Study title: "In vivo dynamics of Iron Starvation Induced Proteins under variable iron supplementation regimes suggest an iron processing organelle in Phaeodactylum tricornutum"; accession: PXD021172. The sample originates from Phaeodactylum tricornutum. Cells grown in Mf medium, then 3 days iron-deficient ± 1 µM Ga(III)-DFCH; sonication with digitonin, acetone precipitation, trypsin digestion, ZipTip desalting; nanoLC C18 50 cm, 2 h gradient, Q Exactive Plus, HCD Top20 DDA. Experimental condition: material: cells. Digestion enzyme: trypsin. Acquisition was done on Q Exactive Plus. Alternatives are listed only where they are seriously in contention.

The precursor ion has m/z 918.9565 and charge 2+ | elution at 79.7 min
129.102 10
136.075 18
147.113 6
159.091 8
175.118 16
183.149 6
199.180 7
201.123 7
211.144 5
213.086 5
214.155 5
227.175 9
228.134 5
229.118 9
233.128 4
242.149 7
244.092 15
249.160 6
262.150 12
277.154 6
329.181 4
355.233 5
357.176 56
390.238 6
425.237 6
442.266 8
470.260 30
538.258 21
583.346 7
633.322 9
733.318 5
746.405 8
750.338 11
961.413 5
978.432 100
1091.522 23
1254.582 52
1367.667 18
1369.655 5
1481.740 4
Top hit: LDQLIYIPMPDFESR
Assignment confidence: 0.90
Molecular formula: C84H129N19O25S
Calculated mass: 1835.9128 Da
Error: -7.8 ppm
Explained intensity: 90%
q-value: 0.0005
Source protein: Cell division cycle protein 48 (hCdc48, B5Y3R0)
Residues: 636-650
Species: Phaeodactylum tricornutum
Neutral mass: 1835.898 Da
Stretches of unproven order: L1-D2, P8-M9, P10-D11, F12-E13
Ion assignments: 136.075 -> Imm-Y, 175.118 -> y1+, 183.149 -> internal IP-CO, 199.180 -> internal LI-CO, 201.123 -> a2+, 211.144 -> internal IP, 213.086 -> internal PD, 214.155 -> internal QL-CO, 227.175 -> internal LI, 229.118 -> b2+, 242.149 -> internal QL, 244.092 -> internal DQ, 249.160 -> internal IY-CO, 262.150 -> y2+, 277.154 -> internal IY, 329.181 -> a3+, 355.233 -> internal QLI, 357.176 -> b3+, 390.238 -> internal LIY, 442.266 -> a4+, 470.260 -> b4+, 538.258 -> y4+, 583.346 -> b5+, 733.318 -> y6-NH3+, 746.405 -> b6+, 750.338 -> y6+, 961.413 -> y8-NH3+, 978.432 -> y8+, 1091.522 -> y9+, 1254.582 -> y10+, 1367.667 -> y11+